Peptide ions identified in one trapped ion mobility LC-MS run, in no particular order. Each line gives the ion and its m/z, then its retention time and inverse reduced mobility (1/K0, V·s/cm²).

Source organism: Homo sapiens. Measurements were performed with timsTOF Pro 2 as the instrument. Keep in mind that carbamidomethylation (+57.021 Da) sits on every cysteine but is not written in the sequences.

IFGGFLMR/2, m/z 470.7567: 75.1 min, 1/K0 0.828
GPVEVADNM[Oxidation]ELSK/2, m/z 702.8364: 44.3 min, 1/K0 0.998
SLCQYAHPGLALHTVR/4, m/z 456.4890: 53.2 min, 1/K0 0.827
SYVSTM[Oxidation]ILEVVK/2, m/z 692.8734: 74.6 min, 1/K0 1.028
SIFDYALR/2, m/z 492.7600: 73.3 min, 1/K0 0.859
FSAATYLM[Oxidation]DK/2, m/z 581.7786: 56.1 min, 1/K0 0.931
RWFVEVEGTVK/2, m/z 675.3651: 59.9 min, 1/K0 0.985
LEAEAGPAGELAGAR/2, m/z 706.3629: 53.0 min, 1/K0 0.988
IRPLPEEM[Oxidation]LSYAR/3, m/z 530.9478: 54.8 min, 1/K0 0.831
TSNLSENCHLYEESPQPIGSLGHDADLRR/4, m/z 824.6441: 59.1 min, 1/K0 1.020
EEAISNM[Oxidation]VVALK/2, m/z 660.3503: 56.9 min, 1/K0 0.984
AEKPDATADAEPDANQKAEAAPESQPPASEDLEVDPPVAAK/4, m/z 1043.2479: 58.6 min, 1/K0 1.107
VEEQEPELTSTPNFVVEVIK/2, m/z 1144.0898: 88.4 min, 1/K0 1.269
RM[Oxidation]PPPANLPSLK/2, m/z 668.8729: 44.4 min, 1/K0 1.001
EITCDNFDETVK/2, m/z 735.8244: 52.3 min, 1/K0 1.022
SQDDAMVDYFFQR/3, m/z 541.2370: 82.7 min, 1/K0 0.849
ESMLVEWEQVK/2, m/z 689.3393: 72.7 min, 1/K0 0.993
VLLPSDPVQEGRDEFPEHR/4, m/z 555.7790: 60.7 min, 1/K0 0.848
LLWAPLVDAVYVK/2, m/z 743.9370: 97.8 min, 1/K0 1.063
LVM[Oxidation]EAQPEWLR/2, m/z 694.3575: 61.7 min, 1/K0 0.998
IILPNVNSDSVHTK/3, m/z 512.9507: 54.7 min, 1/K0 0.858
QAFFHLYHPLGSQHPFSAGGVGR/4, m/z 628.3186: 63.9 min, 1/K0 0.950
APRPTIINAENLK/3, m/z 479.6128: 48.8 min, 1/K0 0.848
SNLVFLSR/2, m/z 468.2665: 60.3 min, 1/K0 0.845
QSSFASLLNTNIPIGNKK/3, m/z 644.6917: 76.0 min, 1/K0 0.925
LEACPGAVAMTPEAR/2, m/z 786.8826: 55.6 min, 1/K0 1.050
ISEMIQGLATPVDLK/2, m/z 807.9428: 79.4 min, 1/K0 1.079
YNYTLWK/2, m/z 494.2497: 59.2 min, 1/K0 0.851
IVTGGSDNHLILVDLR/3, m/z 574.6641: 70.1 min, 1/K0 0.897
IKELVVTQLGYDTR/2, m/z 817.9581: 61.2 min, 1/K0 1.129
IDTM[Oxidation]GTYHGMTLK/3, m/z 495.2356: 44.9 min, 1/K0 0.842
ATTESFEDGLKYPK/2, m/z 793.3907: 53.3 min, 1/K0 1.102
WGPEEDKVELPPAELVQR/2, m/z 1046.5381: 73.6 min, 1/K0 1.220
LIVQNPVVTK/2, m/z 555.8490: 54.7 min, 1/K0 0.911
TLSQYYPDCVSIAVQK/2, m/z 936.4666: 69.5 min, 1/K0 1.146
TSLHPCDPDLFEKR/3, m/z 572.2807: 48.8 min, 1/K0 0.895
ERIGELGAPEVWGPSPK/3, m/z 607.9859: 79.5 min, 1/K0 0.854
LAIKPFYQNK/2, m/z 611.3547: 50.9 min, 1/K0 0.999
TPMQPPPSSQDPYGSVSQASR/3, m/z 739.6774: 53.0 min, 1/K0 0.931
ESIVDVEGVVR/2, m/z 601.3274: 64.8 min, 1/K0 0.931
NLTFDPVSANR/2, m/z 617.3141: 58.7 min, 1/K0 0.932
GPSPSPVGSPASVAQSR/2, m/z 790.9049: 44.6 min, 1/K0 1.039
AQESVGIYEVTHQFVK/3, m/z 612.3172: 69.1 min, 1/K0 0.888
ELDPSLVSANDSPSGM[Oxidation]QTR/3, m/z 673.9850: 56.3 min, 1/K0 0.911
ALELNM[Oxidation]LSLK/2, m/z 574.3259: 68.1 min, 1/K0 0.927
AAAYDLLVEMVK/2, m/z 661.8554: 89.6 min, 1/K0 0.973
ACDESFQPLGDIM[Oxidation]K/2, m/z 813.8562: 62.8 min, 1/K0 1.081
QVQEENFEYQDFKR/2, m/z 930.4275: 50.9 min, 1/K0 1.146
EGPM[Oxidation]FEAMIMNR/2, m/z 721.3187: 70.7 min, 1/K0 1.009
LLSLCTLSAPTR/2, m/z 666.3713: 69.9 min, 1/K0 0.979
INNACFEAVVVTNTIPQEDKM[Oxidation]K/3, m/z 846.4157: 68.2 min, 1/K0 1.120
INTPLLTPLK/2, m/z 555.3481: 68.7 min, 1/K0 0.908
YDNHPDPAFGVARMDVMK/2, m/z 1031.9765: 70.2 min, 1/K0 1.279
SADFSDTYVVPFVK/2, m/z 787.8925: 81.3 min, 1/K0 1.035
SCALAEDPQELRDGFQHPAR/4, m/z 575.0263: 51.5 min, 1/K0 0.916
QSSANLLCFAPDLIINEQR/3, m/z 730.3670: 95.0 min, 1/K0 0.983
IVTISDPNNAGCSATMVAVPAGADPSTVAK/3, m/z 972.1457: 74.1 min, 1/K0 1.170